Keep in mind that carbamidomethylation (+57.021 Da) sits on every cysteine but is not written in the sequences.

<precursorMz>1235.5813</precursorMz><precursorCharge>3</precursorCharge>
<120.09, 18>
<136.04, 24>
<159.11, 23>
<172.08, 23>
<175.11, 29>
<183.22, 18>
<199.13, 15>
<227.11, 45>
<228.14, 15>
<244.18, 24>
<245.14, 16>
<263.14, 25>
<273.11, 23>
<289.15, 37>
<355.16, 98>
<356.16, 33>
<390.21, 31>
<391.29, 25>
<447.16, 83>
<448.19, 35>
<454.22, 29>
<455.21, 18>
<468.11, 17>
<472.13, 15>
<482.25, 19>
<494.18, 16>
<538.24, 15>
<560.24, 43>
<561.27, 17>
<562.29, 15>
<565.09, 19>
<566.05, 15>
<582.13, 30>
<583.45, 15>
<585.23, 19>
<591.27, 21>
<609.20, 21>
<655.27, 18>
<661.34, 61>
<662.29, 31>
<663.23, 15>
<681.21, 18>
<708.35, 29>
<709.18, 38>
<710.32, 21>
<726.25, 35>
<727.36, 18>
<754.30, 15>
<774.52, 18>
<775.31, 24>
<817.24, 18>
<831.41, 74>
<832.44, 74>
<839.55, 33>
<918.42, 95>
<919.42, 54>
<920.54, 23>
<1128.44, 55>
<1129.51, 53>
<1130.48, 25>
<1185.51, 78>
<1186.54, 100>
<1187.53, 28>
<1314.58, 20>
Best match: GNTPEQVPEHM(+15.99)ASLWGDYTFNEGPLSGLTLGTGGR
Confidence: 0.99
Runners-up: -
Mods: oxidation on M11
Formula: C161H242N44O55S
Mass error: +0.2 ppm
Matched intensity: 46%
Backbone bonds with an ion: 16 of 34
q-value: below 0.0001
Measured neutral mass: 3703.722 Da
Fragment ions:
<120.09, 18> immonium F
<136.04, 24> immonium Y
<159.11, 23> immonium W
<172.08, 23> b(2)+
<175.11, 29> y(1)+
<183.22, 18> unknown
<199.13, 15> unknown
<227.11, 45> unknown
<228.14, 15> unknown
<244.18, 24> unknown
<245.14, 16> unknown
<263.14, 25> unknown
<273.11, 23> b(3)+
<289.15, 37> y(3)+
<355.16, 98> unknown
<356.16, 33> unknown
<390.21, 31> y(4)+
<391.29, 25> unknown
<447.16, 83> y(5)+
<448.19, 35> unknown
<454.22, 29> unknown
<455.21, 18> unknown
<468.11, 17> unknown
<472.13, 15> unknown
<482.25, 19> unknown
<494.18, 16> unknown
<538.24, 15> unknown
<560.24, 43> y(6)+
<561.27, 17> y(6)+ iso1
<562.29, 15> unknown
<565.09, 19> unknown
<566.05, 15> unknown
<582.13, 30> unknown
<583.45, 15> unknown
<585.23, 19> unknown
<591.27, 21> unknown
<609.20, 21> b(6)-H2O+
<655.27, 18> unknown
<661.34, 61> y(7)+
<662.29, 31> y(7)+ iso1
<663.23, 15> unknown
<681.21, 18> unknown
<708.35, 29> b(7)-H2O+
<709.18, 38> unknown
<710.32, 21> unknown
<726.25, 35> b(7)+
<727.36, 18> b(7)+ iso1
<754.30, 15> b(14)++
<774.52, 18> y(8)+
<775.31, 24> unknown
<817.24, 18> unknown
<831.41, 74> y(9)+
<832.44, 74> unknown
<839.55, 33> unknown
<918.42, 95> y(10)+
<919.42, 54> y(10)+ iso1
<920.54, 23> unknown
<1128.44, 55> y(12)+
<1129.51, 53> unknown
<1130.48, 25> unknown
<1185.51, 78> y(13)+
<1186.54, 100> unknown
<1187.53, 28> unknown
<1314.58, 20> y(14)+

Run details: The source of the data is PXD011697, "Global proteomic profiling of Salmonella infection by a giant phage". Species of origin: Salmonella phage SPN3US. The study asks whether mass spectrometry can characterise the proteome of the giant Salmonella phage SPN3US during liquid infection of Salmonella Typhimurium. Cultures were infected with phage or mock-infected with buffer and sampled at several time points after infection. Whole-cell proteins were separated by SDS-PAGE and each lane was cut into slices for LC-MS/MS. Sample details: material: cells; medium: M9CA medium with glucose. Protease: trypsin. The instrument used was Orbitrap Fusion Lumos. MS2 resolution: low (0.5 m/z tolerance).